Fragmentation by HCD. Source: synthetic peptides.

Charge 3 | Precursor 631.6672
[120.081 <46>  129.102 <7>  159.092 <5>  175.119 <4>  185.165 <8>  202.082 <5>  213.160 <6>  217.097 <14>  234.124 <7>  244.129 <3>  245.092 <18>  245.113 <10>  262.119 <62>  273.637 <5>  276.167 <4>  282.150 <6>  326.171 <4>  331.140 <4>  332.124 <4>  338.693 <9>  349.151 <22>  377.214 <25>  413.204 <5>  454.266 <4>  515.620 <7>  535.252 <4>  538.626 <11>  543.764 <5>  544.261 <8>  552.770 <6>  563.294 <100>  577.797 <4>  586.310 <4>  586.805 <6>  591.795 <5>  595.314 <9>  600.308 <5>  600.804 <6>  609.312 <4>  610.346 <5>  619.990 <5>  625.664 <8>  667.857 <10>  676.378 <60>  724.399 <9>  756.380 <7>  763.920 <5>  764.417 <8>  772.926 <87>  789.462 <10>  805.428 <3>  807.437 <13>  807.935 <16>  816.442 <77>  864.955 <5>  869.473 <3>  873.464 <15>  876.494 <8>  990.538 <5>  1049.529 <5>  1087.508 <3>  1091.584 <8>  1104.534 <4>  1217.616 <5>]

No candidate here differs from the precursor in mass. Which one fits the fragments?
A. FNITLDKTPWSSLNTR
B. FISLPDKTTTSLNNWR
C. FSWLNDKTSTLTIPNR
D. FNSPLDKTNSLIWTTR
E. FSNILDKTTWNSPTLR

Option D.

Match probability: 99%
Peak assignments: 120.081: Imm-F | 159.092: Imm-W | 175.119: y1 | 202.082: internal NS | 234.124: a2 | 244.129: internal DK | 245.092: b2-NH3 | 262.119: b2 | 273.637: y4-NH3²⁺ | 276.167: y2 | 282.150: y4²⁺ | 326.171: internal PLD | 331.140: b3-H2O | 332.124: b3-NH3 | 338.693: y5²⁺ | 349.151: b3 | 377.214: y3 | 413.204: internal SPLD | 454.266: internal PLDK | 515.620: y13³⁺ | 543.764: b10-H2O²⁺ | 544.261: b10-NH3²⁺ | 552.770: b10²⁺ | 563.294: y4 | 600.308: b11-H2O²⁺ | 600.804: b11-NH3²⁺ | 609.312: b11²⁺ | 610.346: y10²⁺ | 625.664: parent-H2O³⁺ | 667.857: y11²⁺ | 676.378: y5 | 724.399: y12²⁺ | 763.920: y13-H2O²⁺ | 764.417: y13-NH3²⁺ | 772.926: y13²⁺ | 789.462: y6 | 807.437: y14-H2O²⁺ | 807.935: y14-NH3²⁺ | 816.442: y14²⁺ | 864.955: y15-NH3²⁺ | 873.464: y15²⁺ | 876.494: y7 | 990.538: y8 | 1087.508: b10-NH3 | 1091.584: y9 | 1104.534: b10 | 1217.616: b11